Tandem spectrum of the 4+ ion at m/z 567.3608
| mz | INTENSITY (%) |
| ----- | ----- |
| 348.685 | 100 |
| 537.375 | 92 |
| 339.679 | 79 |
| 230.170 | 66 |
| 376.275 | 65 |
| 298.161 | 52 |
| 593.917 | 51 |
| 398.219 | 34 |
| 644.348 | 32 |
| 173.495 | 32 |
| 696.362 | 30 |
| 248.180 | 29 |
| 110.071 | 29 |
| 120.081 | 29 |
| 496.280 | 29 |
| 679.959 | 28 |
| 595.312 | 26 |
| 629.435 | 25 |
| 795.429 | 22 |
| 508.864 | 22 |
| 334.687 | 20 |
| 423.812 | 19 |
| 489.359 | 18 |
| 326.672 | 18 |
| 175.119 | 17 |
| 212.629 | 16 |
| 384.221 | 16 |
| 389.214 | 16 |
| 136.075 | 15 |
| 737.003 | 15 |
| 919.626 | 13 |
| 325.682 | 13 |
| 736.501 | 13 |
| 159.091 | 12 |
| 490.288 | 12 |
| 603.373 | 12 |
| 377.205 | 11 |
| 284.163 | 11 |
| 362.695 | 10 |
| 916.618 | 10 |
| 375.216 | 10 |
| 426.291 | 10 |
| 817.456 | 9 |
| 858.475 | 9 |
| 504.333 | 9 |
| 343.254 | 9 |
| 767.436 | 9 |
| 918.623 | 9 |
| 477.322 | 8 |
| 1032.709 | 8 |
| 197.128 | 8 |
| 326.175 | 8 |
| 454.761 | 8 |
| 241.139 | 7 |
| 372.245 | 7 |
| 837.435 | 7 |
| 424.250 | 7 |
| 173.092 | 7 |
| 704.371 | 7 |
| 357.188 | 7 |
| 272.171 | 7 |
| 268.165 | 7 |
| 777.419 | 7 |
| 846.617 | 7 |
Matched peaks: Imm-H at 110.07, internal-TA at 173.09, b1++ at 212.63, cleaved tag at 230.17, b2++ at 241.14, b3++ at 298.16, b4-H2O++ at 339.68, b4++ at 348.69, y1+ at 376.28, b5-H2O++ at 389.21, b5++ at 398.22, y3++ at 423.81, b1+ at 424.25, b6++ at 454.76, b7-H2O++ at 496.28, y5++ at 508.86, y6++ at 537.38, y7++ at 593.92, b3+ at 595.31, y8++ at 629.44, y9++ at 679.96, b4+ at 696.36, y10++ at 736.50, y10++ M+1 at 737.00, a5+ at 767.44, b5-H2O+ at 777.42, b5+ at 795.43, y3+ at 846.62
Putative peptide: (tmt)-H(cam)GNTVLTALGGILK(tmt)K(tmt), strong
PTMs: a TMT 6/10/11-plex tag on the N-terminus, carbamidomethylation on H1, a TMT 6/10/11-plex tag on K14 and a TMT 6/10/11-plex tag on K15
Elemental formula: C94[13C]12H183N24[15N]3O26
Monoisotopic mass: 2265.4141 Da
Error: -0.0 ppm
Share of listed intensity explained: 65%
Cleavages seen: 12 of 14
Stretches of unproven order: G11-I12, L13-K14

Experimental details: Origin (species): Sus scrofa domesticus. The sample was digested using trypsin. These are HCD spectra acquired on Orbitrap Fusion.